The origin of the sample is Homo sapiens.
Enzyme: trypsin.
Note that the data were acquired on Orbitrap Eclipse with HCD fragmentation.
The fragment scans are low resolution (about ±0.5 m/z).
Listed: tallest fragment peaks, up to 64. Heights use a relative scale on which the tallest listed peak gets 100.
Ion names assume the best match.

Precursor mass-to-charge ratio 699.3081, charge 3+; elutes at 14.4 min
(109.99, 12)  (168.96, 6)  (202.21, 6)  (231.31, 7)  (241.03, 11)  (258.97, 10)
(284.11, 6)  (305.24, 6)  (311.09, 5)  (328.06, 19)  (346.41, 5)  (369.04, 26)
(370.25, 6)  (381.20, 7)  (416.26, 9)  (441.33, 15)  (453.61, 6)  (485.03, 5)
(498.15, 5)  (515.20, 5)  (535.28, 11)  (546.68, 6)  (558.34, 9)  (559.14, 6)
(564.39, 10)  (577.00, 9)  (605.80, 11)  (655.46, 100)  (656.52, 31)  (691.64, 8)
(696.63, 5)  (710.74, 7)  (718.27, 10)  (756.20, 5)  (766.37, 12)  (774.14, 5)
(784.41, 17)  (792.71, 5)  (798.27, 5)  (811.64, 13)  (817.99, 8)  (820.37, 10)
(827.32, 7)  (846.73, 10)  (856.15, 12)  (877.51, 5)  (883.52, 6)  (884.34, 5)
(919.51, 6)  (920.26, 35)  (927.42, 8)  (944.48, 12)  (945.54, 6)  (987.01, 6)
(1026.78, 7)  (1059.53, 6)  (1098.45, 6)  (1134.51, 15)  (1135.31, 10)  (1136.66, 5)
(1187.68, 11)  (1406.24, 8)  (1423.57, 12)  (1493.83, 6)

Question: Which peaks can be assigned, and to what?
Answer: 416.26 is y4 | 558.34 is y6 | 655.46 is y7 | 784.41 is y8 | 944.48 is y9 | 1059.53 is y10 | 1187.68 is y11 | 485.03 is y13 3+ | 919.51 is y18 2+ | 258.97 is b2 | 515.20 is b6 | 577.00 is b11 2+ | 766.37 is y8-H2O | 927.42 is y9-NH3 | 241.03 is b2-H2O | 369.04 is b4-H2O | 1134.51 is b11-H2O | 1423.57 is b13-H2O | 328.06 is y7 2+ or y3-NH3 | 718.27 is y13-H2O 2+ or y13-NH3 2+ | 846.73 is y16-H2O 2+ or y16-NH3 2+ | 109.99 is immonium H | 656.52 is y7 iso1 | 945.54 is y9 iso1 | 1135.31 is b11-H2O iso1

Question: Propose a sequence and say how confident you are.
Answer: EEAGAGEQHQDC(+57.02)EPAAAAVR [firm]

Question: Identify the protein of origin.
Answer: Ubinuclein-1 (UBN1, Q9NPG3), residues 27 to 46.

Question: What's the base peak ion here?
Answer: Peak at m/z 655.46, assigned y7: the last 7 residues (PAAAAVR), charge 1+.

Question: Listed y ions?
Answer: y4, y6, y7, y8, y9, y10, y11, y13 and y18.

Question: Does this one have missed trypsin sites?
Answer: Count: 0.